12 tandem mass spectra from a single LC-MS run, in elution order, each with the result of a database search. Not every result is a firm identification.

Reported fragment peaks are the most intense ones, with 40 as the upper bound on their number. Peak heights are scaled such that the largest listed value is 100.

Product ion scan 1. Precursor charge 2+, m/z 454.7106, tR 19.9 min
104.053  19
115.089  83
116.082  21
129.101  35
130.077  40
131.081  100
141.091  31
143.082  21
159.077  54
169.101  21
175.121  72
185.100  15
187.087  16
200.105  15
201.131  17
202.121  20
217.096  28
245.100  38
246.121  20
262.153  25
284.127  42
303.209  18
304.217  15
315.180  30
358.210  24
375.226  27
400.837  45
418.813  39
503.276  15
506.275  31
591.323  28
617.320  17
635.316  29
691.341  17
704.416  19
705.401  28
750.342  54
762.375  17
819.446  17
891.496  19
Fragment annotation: imm M at 104.053, a2 at 131.081, b2 at 159.077, y1 at 175.121, y2 at 262.153, y3-17 at 358.210, y4 at 506.275, y5-18 at 617.320, y5 at 635.316, y6 at 750.342
Ranked matches:
#1 SADEMLSR (confidence 0.99)
Elemental formula: C35H61N11O15S
From protein: Glucose-6-phosphate 1-dehydrogenase (zwf, Q8NQ63)
Protein positions: 469-476

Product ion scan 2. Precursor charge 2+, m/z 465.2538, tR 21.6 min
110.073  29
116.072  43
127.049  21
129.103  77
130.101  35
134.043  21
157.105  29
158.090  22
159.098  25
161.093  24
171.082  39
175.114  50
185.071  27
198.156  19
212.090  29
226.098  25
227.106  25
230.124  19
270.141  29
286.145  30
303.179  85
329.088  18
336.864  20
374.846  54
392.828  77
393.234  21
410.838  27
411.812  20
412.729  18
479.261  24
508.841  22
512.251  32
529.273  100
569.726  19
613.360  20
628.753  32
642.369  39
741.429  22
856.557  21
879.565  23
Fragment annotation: y1-17 at 158.090, a2 at 161.093, b3-18 at 270.141, y2 at 303.179, y4-17 at 512.251, y4 at 529.273, y5 at 642.369, y6 at 741.429
Ranked matches:
#1 TSVIPEQR (confidence 0.98)
Elemental formula: C39H68N12O14
From protein: Transcriptional regulator WhiB (whiB, A0AB72V833)
Protein positions: 2-9

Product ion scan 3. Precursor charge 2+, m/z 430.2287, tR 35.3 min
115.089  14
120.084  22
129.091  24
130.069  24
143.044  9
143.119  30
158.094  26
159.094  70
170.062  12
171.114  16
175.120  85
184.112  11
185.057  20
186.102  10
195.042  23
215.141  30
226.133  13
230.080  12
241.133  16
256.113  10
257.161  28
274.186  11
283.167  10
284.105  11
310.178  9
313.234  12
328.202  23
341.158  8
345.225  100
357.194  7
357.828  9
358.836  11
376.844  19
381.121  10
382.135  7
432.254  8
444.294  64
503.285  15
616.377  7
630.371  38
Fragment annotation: int VA-28 at 143.119, y1-17 at 158.094, imm W at 159.094, int VA at 171.114, y1 at 175.120, b2 at 230.080, y2-17 at 257.161, y2 at 274.186, y3-17 at 328.202, y3 at 345.225, int WVA at 357.194, y4 at 444.294, y5 at 630.371
Ranked matches:
#1 DNWVAVR (confidence 0.90)
Elemental formula: C38H58N12O11
From protein: ATP phosphoribosyltransferase (hisG, Q9Z472)
Protein positions: 242-248

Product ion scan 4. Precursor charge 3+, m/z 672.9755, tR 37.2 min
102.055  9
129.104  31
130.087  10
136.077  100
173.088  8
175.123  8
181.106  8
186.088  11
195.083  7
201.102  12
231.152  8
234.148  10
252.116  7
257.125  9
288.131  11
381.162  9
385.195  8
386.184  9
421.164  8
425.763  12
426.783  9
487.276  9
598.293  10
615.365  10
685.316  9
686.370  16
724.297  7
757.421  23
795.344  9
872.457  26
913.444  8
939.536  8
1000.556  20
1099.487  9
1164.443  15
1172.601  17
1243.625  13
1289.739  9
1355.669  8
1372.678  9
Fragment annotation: imm E at 102.055, y1-17 at 130.087, imm Y at 136.077, y2 at 234.148, y7 at 685.316, y9 at 913.444, y11 at 1099.487
Ranked matches:
#1 LGYAEADPTADVEGHDAASK (confidence 0.60)
#2 another sequence or form (confidence 0.40)
Probably mixed in: KFNAAIEAGDKDAAQAQLR [z=3] - y8 at 872.457, y9 at 1000.556, y11 at 1172.601, y13 at 1372.678

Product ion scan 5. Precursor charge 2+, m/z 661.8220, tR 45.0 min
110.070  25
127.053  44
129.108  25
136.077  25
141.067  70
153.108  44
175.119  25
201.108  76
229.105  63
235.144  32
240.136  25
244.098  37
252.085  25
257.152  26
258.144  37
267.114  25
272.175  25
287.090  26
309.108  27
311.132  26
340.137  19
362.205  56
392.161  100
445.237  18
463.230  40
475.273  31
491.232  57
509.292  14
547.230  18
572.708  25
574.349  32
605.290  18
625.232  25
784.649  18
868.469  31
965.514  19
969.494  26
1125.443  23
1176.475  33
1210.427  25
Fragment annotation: imm Y at 136.077, b3 at 244.098, y2-17 at 258.144, y3 at 362.205, y5 at 574.349, y7 at 868.469, y8 at 965.514
Ranked matches:
#1 ADGNPMYVISQK (confidence 0.90)
Elemental formula: C57H91N15O19S
From protein: 3-oxoacyl-(Acyl-carrier-protein) synthase (Cgl2495, Q8NMS0)
Protein positions: 2817-2828

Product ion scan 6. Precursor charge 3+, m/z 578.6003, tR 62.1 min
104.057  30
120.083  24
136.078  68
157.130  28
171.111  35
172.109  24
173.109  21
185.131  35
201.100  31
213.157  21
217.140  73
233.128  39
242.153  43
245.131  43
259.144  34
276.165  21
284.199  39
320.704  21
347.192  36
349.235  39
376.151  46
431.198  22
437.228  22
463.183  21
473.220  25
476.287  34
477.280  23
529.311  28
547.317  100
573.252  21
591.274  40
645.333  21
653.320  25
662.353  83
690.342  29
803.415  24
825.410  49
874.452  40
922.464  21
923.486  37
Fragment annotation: imm Y at 136.078, a2 at 217.140, b2 at 245.131, y2-17 at 259.144, y2 at 276.165, int PYD at 376.151, b4 at 431.198, int SPYD at 463.183, y4 at 476.287, y5-18 at 529.311, y5 at 547.317, y6-17 at 645.333, y6 at 662.353, y7 at 825.410, y8 at 922.464
Ranked matches:
#1 MLEGYMSPYDATVTR (confidence 0.99)
Elemental formula: C75H116N18O25S2
From protein: Glutamyl-tRNA(Gln) amidotransferase subunit A (gatA, Q8NR17)
Protein positions: 107-121
Probably mixed in: IGLAIVEDAEK [z=2] - b2 at 171.111, b3 at 284.199, y3 at 347.192, y7 at 803.415, y8 at 874.452

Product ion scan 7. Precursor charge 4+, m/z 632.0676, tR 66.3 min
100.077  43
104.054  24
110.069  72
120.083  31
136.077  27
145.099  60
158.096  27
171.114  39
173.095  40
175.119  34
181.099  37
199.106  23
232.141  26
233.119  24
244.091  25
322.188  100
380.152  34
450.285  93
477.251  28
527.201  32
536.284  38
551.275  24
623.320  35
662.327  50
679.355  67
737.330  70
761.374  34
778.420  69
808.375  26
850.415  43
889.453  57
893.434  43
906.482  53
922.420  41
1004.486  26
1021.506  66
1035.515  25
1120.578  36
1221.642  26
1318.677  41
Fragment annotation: imm M at 104.054, imm H at 110.069, imm F at 120.083, a2 at 145.099, b2 at 173.095, int DQ at 244.091, y3 at 450.285, int PLHE at 477.251, y5-17 at 662.327, y5 at 679.355, int PLHEME at 737.330, y6 at 778.420, y7-17 at 889.453, y7 at 906.482, y8-17 at 1004.486, y8 at 1021.506, y9 at 1120.578, y10 at 1221.642, y11 at 1318.677
Ranked matches:
#1 ATNAPLHEMELPTVDQVNDFRK (confidence 0.90)
Elemental formula: C109H173N31O36S
From protein: ATP-dependent RNA helicase DeaD (deaD, Q8NR96)
Protein positions: 459-480

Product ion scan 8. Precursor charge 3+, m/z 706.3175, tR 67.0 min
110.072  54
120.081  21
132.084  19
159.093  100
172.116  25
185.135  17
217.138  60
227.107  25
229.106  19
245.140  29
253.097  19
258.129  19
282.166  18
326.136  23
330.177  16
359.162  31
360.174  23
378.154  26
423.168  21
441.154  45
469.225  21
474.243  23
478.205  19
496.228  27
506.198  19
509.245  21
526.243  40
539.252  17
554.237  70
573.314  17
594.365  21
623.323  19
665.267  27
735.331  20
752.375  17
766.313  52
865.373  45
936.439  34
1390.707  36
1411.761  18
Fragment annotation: imm H at 110.072, imm W at 159.093, y3 at 359.162, b4 at 441.154, y4-18 at 478.205, a5 at 526.243, b5 at 554.237, b7 at 766.313, b8 at 865.373, b9 at 936.439
Ranked matches:
#1 MGHDLPDVALWEQEHPEN (confidence 0.90)
Elemental formula: C92H133N25O31S
From protein: Riboflavin biosynthesis protein RibBA (ribBA, Q8NQ52)
Protein positions: 405-422

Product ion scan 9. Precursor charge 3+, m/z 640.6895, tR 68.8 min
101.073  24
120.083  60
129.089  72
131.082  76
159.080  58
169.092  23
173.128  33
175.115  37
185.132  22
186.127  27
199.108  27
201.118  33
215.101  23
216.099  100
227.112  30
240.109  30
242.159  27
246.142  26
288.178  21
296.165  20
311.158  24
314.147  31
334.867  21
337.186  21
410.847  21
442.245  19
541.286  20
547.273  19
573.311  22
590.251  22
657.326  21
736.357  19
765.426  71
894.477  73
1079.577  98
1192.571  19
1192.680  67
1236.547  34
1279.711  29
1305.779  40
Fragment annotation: a2 at 131.082, y1 at 175.115, b3 at 216.099, y7 at 765.426, y8 at 894.477, y10 at 1079.577, y11 at 1192.680
Ranked matches:
#1 SAGASIQLLGKEGSYAVLR (confidence 0.90)
Elemental formula: C84H142N24O27
From protein: Large ribosomal subunit protein uL2 (rplB, Q8NT05)
Protein positions: 158-176

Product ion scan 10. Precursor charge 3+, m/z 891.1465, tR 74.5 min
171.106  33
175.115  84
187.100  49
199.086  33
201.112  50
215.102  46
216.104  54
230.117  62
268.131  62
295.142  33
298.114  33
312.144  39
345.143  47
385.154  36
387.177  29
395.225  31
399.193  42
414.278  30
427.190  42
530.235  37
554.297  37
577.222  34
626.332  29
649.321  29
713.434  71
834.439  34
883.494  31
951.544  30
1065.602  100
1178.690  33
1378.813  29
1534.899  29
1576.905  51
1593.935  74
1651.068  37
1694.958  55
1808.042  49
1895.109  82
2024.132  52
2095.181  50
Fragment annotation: y1 at 175.115, b5 at 577.222, y7 at 713.434, y10-17 at 1065.602, y11-17 at 1178.690, y13-17 at 1378.813, y15-17 at 1576.905, y15 at 1593.935, y16 at 1694.958, y17 at 1808.042, y18 at 1895.109, y19 at 2024.132, y20 at 2095.181
Ranked matches:
#1 MTTQDAESITPTSLINVRPVSAAIR (confidence 0.90)
Elemental formula: C113H195N33O39S
From protein: DNA-directed RNA polymerase subunit beta (rpoB, Q8NT26)
Protein positions: 392-416

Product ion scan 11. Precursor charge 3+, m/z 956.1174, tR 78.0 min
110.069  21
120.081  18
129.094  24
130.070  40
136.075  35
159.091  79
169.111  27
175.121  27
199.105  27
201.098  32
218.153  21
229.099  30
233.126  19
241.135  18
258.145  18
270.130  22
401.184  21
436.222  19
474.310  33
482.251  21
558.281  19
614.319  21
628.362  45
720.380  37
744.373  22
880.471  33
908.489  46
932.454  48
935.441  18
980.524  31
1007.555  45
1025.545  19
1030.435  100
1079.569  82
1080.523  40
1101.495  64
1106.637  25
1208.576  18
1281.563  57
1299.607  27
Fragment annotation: imm Y at 136.075, imm W at 159.091, y2 at 218.153, y26^3 at 932.454, b10 at 1030.435, y10 at 1080.523, b11 at 1101.495, b13-18 at 1281.563, b13 at 1299.607
Ranked matches:
#1 ASEELGRGDDAPTWVMAPMVATAYEAK (confidence 0.60)
#2 another sequence or form (confidence 0.40)

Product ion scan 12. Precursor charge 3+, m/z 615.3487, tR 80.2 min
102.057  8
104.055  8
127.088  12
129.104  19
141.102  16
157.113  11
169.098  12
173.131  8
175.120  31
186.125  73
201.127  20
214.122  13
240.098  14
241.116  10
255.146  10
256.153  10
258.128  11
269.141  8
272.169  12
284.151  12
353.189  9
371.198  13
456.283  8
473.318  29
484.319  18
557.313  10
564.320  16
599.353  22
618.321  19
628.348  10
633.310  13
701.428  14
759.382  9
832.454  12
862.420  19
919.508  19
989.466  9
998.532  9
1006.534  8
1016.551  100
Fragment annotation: imm M at 104.055, y1 at 175.120, a2 at 186.125, b2 at 214.122, y4 at 473.318, y6 at 701.428, y8 at 919.508, y9-18 at 998.532, y9 at 1016.551
Ranked matches:
#1 NVLSTSLLPSMLDAVKR (confidence 0.90)
Elemental formula: C80H142N22O25S
From protein: Phenylalanine--tRNA ligase beta subunit (pheT, Q8NQN6)
Protein positions: 564-580

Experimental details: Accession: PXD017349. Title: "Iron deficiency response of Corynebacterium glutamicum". The sample material stems from Corynebacterium glutamicum ATCC 13032. Cells disrupted by bead beating; soluble proteins digested in solution with trypsin; ultrafiltered through a 10 kDa filter; nanoLC-MS/MS shotgun (DDA) and SWATH-MS on a TripleTOF 6600. Sample details: strain: ATCC 13032; genotype: wild type; material: cells; medium: glucose minimal medium; time: late exponential phase; treatment: regular iron; dose: 36 µM iron. Cleavage enzyme: trypsin. Spectra from TripleTOF 6600.